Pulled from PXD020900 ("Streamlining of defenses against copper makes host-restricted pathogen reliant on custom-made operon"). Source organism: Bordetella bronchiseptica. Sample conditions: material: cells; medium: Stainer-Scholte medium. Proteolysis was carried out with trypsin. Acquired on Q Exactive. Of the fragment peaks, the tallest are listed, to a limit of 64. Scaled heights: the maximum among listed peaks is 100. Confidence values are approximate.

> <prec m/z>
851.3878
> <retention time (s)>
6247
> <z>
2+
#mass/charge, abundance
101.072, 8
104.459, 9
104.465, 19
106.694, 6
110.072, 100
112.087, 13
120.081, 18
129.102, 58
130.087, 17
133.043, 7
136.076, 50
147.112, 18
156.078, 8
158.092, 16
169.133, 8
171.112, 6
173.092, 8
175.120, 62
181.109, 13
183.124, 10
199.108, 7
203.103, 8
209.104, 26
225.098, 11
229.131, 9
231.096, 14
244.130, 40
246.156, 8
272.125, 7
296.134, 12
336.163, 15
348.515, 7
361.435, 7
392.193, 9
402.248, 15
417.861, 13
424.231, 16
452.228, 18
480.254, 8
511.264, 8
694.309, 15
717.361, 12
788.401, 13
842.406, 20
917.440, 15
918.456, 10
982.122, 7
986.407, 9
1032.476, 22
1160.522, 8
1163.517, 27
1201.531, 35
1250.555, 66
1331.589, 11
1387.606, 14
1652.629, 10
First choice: SGVAHSMDEAWEVQR
Certainty: firm
Lower-ranked matches: none close
Modifications: none
Molecular formula: C71H108N22O25S
Calculated mass: 1700.7577 Da
Precursor mass error: +2.0 ppm
Explained intensity: 54%
Bonds covered: 10 of 14
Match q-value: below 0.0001
Measured neutral mass: 1700.761 Da
Fragment matches: 101.07 Imm-Q, 110.07 Imm-H, 112.09 Imm-R-NH3, 158.09 y1-NH3+, 171.11 internal-VA, 175.12 y1+, 181.11 internal-AH-CO, 209.10 internal-AH, 225.10 internal-HS, 244.13 b3+, 296.13 internal-AHS, 402.25 y3+, 424.23 a5+, 452.23 b5+, 694.31 y11++, 717.36 y5+, 788.40 y6+, 917.44 y7+, 1032.48 y8+, 1163.52 y9+, 1250.56 y10+, 1387.61 y11+